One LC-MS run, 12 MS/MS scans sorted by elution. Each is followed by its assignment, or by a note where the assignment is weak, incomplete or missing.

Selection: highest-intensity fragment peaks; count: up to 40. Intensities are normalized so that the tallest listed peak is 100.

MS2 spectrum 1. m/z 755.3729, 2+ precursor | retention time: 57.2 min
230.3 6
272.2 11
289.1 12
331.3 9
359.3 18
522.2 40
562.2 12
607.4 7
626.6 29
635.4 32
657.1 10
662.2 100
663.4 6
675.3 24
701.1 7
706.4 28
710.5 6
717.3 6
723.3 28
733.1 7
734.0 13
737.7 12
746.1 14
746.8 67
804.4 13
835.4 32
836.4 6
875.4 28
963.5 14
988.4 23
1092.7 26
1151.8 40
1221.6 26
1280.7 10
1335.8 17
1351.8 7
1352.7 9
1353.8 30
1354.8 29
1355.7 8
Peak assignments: y2-NH3 at 272.2, y2 at 289.1, a1 at 331.3, b1 at 359.3, b2 at 522.2, a3 at 607.4, b3 at 635.4, y5 at 675.3, b4 at 706.4, parent-H2O^2+ at 746.8, y6 at 804.4, b5 at 835.4, b5 isotope at 836.4, y7 at 875.4, b6 at 963.5, y8 at 988.4, b7 at 1092.7, y9 at 1151.8, b8 at 1221.6
Peptide call: (tmt)-EYIAEQEQ(deam)NR
Match confidence: high, 98%
Share of listed intensity explained: 55%
Bond coverage: 8 of 9
Precursor neutral mass: 1508.731 Da

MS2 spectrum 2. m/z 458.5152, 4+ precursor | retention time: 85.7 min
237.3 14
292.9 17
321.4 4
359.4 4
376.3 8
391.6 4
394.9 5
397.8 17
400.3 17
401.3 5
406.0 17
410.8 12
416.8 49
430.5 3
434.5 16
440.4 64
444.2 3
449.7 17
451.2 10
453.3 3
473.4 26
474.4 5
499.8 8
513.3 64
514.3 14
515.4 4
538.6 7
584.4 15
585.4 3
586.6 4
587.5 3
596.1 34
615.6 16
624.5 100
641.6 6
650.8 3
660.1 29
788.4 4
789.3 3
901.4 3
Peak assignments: b4^2+ at 292.9, y10^3+ at 397.8, b2 at 400.3, y11^3+ at 416.8, y12^3+ at 440.4, y7^2+ at 453.3, b3 at 513.3, b3 isotope at 514.3, y9^2+ at 538.6, b4 at 584.4, b4 isotope at 585.4, y10^2+ at 596.1, y11^2+ at 624.5, y12-H2O^2+ at 650.8, y12^2+ at 660.1
Peptide call: (tmt)-LGIAGN(deam)GLHEHTILR
Match confidence: fairly high, 90%
Share of listed intensity explained: 68%
Bond coverage: 6 of 14
Precursor neutral mass: 1830.032 Da

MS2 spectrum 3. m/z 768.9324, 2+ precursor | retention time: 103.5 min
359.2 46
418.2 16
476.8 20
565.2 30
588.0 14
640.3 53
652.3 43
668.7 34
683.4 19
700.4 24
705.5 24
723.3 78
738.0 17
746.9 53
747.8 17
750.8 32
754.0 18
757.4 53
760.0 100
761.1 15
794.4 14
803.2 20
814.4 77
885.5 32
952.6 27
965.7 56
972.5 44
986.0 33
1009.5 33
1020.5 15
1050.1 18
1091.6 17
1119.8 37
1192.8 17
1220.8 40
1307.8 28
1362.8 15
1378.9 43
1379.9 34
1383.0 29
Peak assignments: y7^2+ at 359.2, b2 at 418.2, b3 at 565.2, b4 at 652.3, y7-NH3 at 700.4, b5-H2O at 705.5, b5 at 723.3, parent-H2O^2+ at 760.0, y8 at 814.4, y9 at 885.5, y10 at 972.5, b8 at 1020.5, b9 at 1091.6, y11 at 1119.8, b10 at 1192.8, y12 at 1220.8, b12 at 1362.8
Peptide call: (tmt)-STFSAPSLATIGR
Match confidence: high, 99%
Share of listed intensity explained: 49%
Bond coverage: 10 of 12
Precursor neutral mass: 1535.850 Da

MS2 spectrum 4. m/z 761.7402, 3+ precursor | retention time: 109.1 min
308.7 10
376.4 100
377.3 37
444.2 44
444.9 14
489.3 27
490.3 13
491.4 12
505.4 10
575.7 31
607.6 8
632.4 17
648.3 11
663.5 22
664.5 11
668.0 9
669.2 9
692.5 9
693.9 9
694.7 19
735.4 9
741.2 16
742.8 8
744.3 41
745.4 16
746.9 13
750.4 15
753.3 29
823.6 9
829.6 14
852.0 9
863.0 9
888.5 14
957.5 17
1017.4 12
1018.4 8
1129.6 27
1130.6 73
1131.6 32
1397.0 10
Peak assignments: b3^2+ at 308.7, y1 at 376.4, b6^2+ at 444.2, y2 at 505.4, b9^2+ at 607.6, b11^2+ at 692.5, a5 at 744.3, y6 at 957.5, y10 at 1397.0
Peptide call: (tmt)-RDDGVN(deam)VINIGMTYEK(tmt)
Match confidence: fairly high, 85%
Other possibilities: (tmt)-RDDGVNVIN(deam)IGMTYEK(tmt) [very low, 10%]
Share of listed intensity explained: 31%
Bond coverage: 7 of 15
Precursor neutral mass: 2282.199 Da

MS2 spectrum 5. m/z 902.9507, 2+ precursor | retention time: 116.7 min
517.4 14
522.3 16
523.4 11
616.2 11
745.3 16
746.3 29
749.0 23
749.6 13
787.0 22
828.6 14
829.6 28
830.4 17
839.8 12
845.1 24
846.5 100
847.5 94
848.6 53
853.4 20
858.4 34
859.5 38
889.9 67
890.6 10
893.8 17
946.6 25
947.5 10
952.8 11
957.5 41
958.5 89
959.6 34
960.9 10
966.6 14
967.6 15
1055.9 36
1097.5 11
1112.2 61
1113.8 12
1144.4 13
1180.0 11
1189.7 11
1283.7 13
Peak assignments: a3 at 517.4, y4 at 522.3, parent-H2O^2+ at 893.8, y10 at 1097.5, b10 at 1283.7
Peptide call: (tmt)-ALMYAGTAC(cam)DSFLR
Match confidence: low, 40%
Precursor neutral mass: 1803.887 Da

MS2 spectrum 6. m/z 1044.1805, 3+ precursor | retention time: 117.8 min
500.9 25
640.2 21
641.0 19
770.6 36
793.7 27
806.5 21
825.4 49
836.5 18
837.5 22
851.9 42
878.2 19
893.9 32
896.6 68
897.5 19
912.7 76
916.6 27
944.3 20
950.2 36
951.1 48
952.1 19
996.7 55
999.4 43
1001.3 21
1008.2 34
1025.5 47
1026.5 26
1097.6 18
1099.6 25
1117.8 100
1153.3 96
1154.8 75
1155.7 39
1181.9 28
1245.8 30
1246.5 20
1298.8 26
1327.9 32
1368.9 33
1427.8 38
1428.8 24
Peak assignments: b7^2+ at 500.9, y3 at 640.2, y5 at 825.4, b13^2+ at 851.9, y6 at 896.6, y6 isotope at 897.5, b14^2+ at 916.6, b15^2+ at 996.7, y7 at 1025.5, y7 isotope at 1026.5, b8 at 1099.6, b17^2+ at 1117.8, b18^2+ at 1153.3, b19^2+ at 1181.9, b20^2+ at 1245.8, y9 at 1298.8, y10 at 1427.8, y10 isotope at 1428.8
Peptide call: (tmt)-LAAFC(cam)HAVEQSC(cam)VEC(cam)IEAGQYTK(tmt) at M+1
Match confidence: high, 99%
Share of listed intensity explained: 51%
Bond coverage: 10 of 22
Precursor neutral mass: 3129.520 Da (M+1 peak)

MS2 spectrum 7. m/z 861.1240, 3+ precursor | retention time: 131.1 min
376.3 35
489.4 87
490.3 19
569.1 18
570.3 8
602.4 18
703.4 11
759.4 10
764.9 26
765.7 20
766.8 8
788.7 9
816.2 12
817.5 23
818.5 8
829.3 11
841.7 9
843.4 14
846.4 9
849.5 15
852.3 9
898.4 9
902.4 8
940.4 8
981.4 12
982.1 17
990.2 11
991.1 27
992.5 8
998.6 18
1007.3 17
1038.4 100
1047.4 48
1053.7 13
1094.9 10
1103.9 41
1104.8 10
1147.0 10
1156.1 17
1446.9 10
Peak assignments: y1 at 376.3, y2 at 489.4, y2 isotope at 490.3, b6 at 569.1, y3 at 602.4, y4 at 703.4, y13^2+ at 816.2, y5 at 817.5, y5 isotope at 818.5, a9 at 852.3, b19^2+ at 940.4, b20-H2O^2+ at 981.4, y17^2+ at 1007.3, b21-H2O^2+ at 1038.4, b21^2+ at 1047.4, b22^2+ at 1103.9
Peptide call: EAAPEAPVDATGLNEADINTLIK(tmt)
Match confidence: fairly high, 90%
Share of listed intensity explained: 60%
Bond coverage: 7 of 22
Precursor neutral mass: 2580.350 Da

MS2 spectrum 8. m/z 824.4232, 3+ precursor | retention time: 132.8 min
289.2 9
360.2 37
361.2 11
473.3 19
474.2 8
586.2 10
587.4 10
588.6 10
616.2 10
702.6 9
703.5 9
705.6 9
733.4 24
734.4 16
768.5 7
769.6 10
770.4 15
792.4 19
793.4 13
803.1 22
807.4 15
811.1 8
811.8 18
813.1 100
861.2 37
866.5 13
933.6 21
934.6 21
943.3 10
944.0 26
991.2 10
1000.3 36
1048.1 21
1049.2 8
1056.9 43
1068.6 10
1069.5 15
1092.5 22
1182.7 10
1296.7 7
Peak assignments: y2 at 289.2, y3 at 360.2, y3 isotope at 361.2, y4 at 473.3, y4 isotope at 474.2, y5 at 586.2, y10^2+ at 588.6, b3 at 616.2, y12^2+ at 702.6, b4 at 703.5, y6 at 733.4, b11^2+ at 770.4, b13-H2O^2+ at 861.2, b5 at 866.5, y8 at 933.6, b14-H2O^2+ at 934.6, b14^2+ at 943.3, b15-H2O^2+ at 991.2, b15^2+ at 1000.3, b16^2+ at 1056.9, b7 at 1068.6, b17^2+ at 1092.5, b9 at 1296.7
Peptide call: (tmt)-C(cam)ILSYSDLN(deam)NQTVM(ox)IIANR
Match confidence: low, 60%
Other possibilities: (tmt)-C(cam)ILSYSDLNNQ(deam)TVM(ox)IIANR [very low, 15%]; (tmt)-C(cam)ILSYSDLNN(deam)QTVM(ox)IIANR [very low, 10%]
Precursor neutral mass: 2470.248 Da

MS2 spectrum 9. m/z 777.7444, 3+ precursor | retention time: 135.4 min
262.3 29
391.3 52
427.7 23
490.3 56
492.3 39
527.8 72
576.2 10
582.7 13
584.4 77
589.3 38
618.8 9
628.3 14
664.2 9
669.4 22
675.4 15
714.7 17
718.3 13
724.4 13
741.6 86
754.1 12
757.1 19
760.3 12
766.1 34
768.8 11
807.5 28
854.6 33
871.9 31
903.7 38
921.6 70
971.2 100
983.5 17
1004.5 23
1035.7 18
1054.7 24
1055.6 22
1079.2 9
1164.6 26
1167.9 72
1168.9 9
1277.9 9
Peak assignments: y2 at 262.3, y3 at 391.3, y4 at 490.3, y10^2+ at 582.7, b10^2+ at 584.4, y5 at 589.3, b5 at 628.3, y6 at 718.3, b6-NH3 at 724.4, b6 at 741.6, b14^2+ at 807.5, b7 at 854.6, b15^2+ at 871.9, y8 at 903.7, b16^2+ at 921.6, b17^2+ at 971.2, b8 at 983.5, y9 at 1004.5, b18^2+ at 1035.7, b9 at 1054.7, b19^2+ at 1079.2, y10 at 1164.6, b10 at 1167.9, b10 isotope at 1168.9, y11 at 1277.9
Peptide call: (tmt)-AGAQALIEAIC(cam)TQGEVVESR
Match confidence: high, 99%
Share of listed intensity explained: 73%
Bond coverage: 14 of 19
Precursor neutral mass: 2330.211 Da

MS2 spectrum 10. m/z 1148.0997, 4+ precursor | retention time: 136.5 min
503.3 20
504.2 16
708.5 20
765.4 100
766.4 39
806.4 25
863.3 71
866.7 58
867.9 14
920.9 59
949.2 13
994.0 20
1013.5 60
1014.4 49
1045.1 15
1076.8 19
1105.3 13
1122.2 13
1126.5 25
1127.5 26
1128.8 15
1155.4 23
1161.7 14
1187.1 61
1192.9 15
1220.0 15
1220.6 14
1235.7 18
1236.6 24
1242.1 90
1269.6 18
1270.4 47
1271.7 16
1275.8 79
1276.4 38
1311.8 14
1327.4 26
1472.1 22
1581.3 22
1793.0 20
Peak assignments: b11^2+ at 708.5, y4 at 765.4, y4 isotope at 766.4, b13^2+ at 806.4, b14^2+ at 863.3, y5 at 866.7, y5 isotope at 867.9, b15^2+ at 920.9, b16^2+ at 949.2, y6 at 1013.5, y6 isotope at 1014.4, b19^2+ at 1105.3, y7 at 1126.5, b20^2+ at 1161.7, b31^3+ at 1192.9, b32^3+ at 1242.1, b22^2+ at 1270.4
Peptide call: (tmt)-LHALDAQPALRPVIN(deam)GPNTLGC(cam)IC(cam)QGYSNTIFTPEYK(tmt) at M+1
Match confidence: fairly high, 85%
Share of listed intensity explained: 56%
Bond coverage: 12 of 36
Precursor neutral mass: 4588.370 Da (M+1 peak)

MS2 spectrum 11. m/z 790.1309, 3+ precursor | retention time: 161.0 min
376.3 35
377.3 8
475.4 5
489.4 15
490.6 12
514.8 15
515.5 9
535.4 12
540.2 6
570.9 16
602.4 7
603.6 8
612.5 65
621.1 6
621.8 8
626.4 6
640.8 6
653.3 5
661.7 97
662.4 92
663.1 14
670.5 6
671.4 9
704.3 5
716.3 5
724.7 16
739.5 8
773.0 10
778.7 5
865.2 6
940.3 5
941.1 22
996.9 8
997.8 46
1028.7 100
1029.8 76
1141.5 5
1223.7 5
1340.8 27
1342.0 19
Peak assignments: y1 at 376.3, y1 isotope at 377.3, y2 at 489.4, y7^2+ at 514.8, b9^2+ at 535.4, b10^2+ at 570.9, y3 at 602.4, b11-H2O^2+ at 612.5, b4 at 626.4, b12-H2O^2+ at 661.7, b5 at 739.5, b18^2+ at 996.9, y7 at 1028.7, y7 isotope at 1029.8, b11-H2O at 1223.7, b12 at 1340.8, b12 isotope at 1342.0
Peptide call: (tmt)-N(deam)PLALDSGAATVPLSELLK(tmt)
Match confidence: medium, 80%
Precursor neutral mass: 2367.371 Da

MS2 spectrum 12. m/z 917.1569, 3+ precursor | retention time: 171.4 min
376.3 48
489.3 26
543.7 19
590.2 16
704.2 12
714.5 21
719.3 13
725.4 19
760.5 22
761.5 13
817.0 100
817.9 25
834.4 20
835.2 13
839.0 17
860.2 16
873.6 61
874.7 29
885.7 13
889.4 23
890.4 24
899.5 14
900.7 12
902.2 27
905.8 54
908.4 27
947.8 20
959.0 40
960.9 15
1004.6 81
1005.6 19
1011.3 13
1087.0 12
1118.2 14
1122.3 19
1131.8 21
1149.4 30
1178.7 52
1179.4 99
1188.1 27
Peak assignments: y1 at 376.3, y2 at 489.3, y3 at 590.2, b11^2+ at 704.2, b5 at 714.5, y4 at 719.3, b12^2+ at 760.5, b13^2+ at 817.0, y5 at 834.4, y5 isotope at 835.2, b14^2+ at 873.6, b15^2+ at 902.2, y6 at 947.8, b16^2+ at 959.0, y7 at 1004.6, y7 isotope at 1005.6, b19-H2O^2+ at 1122.3, b20-H2O^2+ at 1178.7, b20^2+ at 1188.1
Peptide call: (tmt)-N(deam)ALNAATEAC(cam)C(cam)LILGIDETIK(tmt)
Match confidence: low, 45%
Other possibilities: (tmt)-NALN(deam)AATEAC(cam)C(cam)LILGIDETIK(tmt) [low, 40%]
Precursor neutral mass: 2748.449 Da

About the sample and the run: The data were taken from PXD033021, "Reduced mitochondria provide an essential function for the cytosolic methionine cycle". The sample derives from Paratrimastix pyriformis. Recorded for this sample: material: cells; tmt channels: differential centrifugation subcellular fractions (LOPIT). The proteins underwent trypsin digestion. MS/MS on Orbitrap Fusion, fragmentation by CID. The fragment scans are low resolution (about ±0.5 m/z).